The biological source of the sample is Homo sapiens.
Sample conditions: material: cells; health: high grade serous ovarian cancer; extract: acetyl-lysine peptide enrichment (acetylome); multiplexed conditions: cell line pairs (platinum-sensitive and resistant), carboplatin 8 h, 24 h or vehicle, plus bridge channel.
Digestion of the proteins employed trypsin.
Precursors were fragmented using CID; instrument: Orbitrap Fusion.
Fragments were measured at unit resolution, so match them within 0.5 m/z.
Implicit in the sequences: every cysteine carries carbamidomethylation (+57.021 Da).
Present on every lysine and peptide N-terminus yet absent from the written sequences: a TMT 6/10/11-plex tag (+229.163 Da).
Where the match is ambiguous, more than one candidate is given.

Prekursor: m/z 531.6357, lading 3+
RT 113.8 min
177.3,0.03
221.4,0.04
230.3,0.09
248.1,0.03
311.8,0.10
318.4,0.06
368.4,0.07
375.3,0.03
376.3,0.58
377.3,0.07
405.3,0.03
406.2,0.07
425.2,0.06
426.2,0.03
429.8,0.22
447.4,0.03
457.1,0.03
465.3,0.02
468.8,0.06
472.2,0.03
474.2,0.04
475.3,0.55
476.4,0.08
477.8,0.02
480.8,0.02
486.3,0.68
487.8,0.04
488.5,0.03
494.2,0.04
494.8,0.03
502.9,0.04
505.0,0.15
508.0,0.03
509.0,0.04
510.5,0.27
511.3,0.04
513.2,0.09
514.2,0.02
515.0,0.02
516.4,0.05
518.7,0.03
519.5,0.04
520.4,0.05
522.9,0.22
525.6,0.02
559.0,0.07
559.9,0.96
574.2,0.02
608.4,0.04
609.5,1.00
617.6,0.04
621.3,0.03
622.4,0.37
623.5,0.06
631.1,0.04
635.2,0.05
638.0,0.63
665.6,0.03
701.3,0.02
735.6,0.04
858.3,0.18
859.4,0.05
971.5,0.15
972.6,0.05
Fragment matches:
376.3: y1
475.3: y2
622.4: y3
311.8: y3^2+
735.6: y4
368.4: y4^2+
858.3: b5
429.8: b5^2+
971.5: b6
486.3: b6^2+
559.9: b7^2+
609.5: b8^2+
377.3: y1 M+1
476.4: y2 M+1
623.5: y3 M+1
859.4: b5 M+1
972.6: b6 M+1
Peptide: YSCFALFVK
Est. probability: 98%
Chemical formula: C71[13C]8H119N13[15N]2O17S
Monoisotopic mass: 1591.8838 Da
Mass error: +0.9 ppm
Bond coverage: 4 of 8
Protein: DNA-dependent protein kinase catalytic subunit (PRKDC, P78527)
Residues: 701-709
Measured neutral mass: 1591.885 Da